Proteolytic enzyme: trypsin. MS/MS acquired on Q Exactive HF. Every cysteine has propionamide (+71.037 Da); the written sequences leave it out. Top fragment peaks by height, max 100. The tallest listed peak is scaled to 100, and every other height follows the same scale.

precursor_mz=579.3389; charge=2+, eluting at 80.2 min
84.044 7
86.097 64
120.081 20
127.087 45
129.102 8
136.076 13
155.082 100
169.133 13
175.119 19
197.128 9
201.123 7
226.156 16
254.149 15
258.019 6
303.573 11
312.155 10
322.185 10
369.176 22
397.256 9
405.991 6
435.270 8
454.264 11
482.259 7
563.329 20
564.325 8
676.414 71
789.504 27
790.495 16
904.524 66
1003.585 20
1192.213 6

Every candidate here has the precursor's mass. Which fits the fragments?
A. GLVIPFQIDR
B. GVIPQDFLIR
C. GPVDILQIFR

C fits best.

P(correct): 0.99
Matched peaks:
- 84.044: imm(Q-17)
- 86.097: imm(L/I)
- 120.081: imm(F)
- 127.087: a2
- 155.082: b2
- 169.133: int PV-28
- 175.119: y1
- 197.128: int PV
- 226.156: a3
- 254.149: b3
- 312.155: int PVD
- 322.185: y2
- 369.176: b4
- 435.270: y3
- 454.264: a5
- 482.259: b5
- 563.329: y4
- 676.414: y5
- 789.504: y6
- 904.524: y7
- 1003.585: y8